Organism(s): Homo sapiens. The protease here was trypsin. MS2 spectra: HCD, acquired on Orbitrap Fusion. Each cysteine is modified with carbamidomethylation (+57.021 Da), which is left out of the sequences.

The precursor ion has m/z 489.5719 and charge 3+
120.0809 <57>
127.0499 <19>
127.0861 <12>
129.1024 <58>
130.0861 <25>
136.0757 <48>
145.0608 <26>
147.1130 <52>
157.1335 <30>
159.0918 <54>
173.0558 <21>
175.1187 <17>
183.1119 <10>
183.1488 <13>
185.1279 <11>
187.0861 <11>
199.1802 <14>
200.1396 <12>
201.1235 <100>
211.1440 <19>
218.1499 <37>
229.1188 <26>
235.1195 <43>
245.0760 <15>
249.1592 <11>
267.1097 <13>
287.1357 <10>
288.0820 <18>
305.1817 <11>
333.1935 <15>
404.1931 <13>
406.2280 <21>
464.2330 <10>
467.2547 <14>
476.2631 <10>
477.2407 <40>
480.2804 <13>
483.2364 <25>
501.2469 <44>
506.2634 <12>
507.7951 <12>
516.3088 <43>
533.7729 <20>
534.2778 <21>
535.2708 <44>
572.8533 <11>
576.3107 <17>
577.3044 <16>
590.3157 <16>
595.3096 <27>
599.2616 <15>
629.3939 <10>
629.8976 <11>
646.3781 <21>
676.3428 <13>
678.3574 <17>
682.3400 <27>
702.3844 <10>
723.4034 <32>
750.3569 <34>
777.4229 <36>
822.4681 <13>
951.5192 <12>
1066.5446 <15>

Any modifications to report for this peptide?
Yes, it is modified: deamidation on N1.

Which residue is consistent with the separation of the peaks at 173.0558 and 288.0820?
With a residue mass of 115.0269, aspartate (D) matches the gap of 115.0262.

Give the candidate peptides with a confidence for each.
- N(+0.98)GDLDEVKDYVAK [0.98]

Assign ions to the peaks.
y2-NH3 (201.1235); y1-H2O (129.1024); y1 (147.1130); imm. Y (136.0757); y2 (218.1499); y6 (723.4034); y5 (595.3096); a2 (145.0608); y1-NH3 (130.0861); b2 (173.0558); y9++ iso1 (534.2778); y9++ (533.7729); b3 (288.0820); y10++ (590.3157); y5-H2O (577.3044); y9 (1066.5446); y8-H2O++ (467.2547); y12++ (676.3428); y7 (822.4681); y4 (480.2804); y8 (951.5192); int. VKDY (506.2634); y2-H2O (200.1396); y8++ (476.2631)

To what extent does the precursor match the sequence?
By calculation the m/z is 489.5718, which means an error of +0.1 ppm.

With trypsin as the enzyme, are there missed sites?
1 (after K8).